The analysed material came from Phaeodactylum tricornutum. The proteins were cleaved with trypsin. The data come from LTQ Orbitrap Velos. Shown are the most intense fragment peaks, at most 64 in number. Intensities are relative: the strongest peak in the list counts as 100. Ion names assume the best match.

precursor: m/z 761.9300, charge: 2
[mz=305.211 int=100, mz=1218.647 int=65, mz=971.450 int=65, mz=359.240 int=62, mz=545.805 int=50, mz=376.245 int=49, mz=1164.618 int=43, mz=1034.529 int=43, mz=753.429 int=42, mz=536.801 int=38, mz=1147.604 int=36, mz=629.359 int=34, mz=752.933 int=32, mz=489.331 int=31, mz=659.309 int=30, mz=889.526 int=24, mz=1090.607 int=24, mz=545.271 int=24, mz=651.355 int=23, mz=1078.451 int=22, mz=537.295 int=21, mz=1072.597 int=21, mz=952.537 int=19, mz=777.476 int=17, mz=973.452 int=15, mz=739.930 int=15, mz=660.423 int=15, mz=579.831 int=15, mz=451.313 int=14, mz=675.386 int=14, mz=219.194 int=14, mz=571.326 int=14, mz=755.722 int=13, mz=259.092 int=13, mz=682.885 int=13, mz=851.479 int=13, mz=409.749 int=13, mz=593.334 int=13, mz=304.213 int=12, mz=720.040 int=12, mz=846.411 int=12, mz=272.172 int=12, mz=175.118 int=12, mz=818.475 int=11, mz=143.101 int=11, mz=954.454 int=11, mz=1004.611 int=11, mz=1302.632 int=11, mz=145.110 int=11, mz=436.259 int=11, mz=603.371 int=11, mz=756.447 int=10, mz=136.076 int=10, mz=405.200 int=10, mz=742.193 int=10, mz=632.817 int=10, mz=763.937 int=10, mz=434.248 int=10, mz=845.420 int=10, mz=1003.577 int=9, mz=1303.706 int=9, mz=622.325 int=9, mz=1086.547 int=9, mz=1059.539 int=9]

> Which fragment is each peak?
{"y1 +R": 175.12, "y3 +IA": 359.24, "y5 +PD": 571.33, "y9": 1034.53, "y10 +I": 1147.60, "b1 +(itraq8)-A": 376.25, "b2 +I": 489.33, "b3 +N": 603.37, "b5 +TF": 851.48, "b6 +T": 952.54, "b8 +PD": 1164.62, "precursor-H2O^2": 752.93, "precursor-NH3^2": 753.43, "tag ion": 305.21}

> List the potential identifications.
(itraq8)-AINTFTPDIAR
Posterior probability: 0.99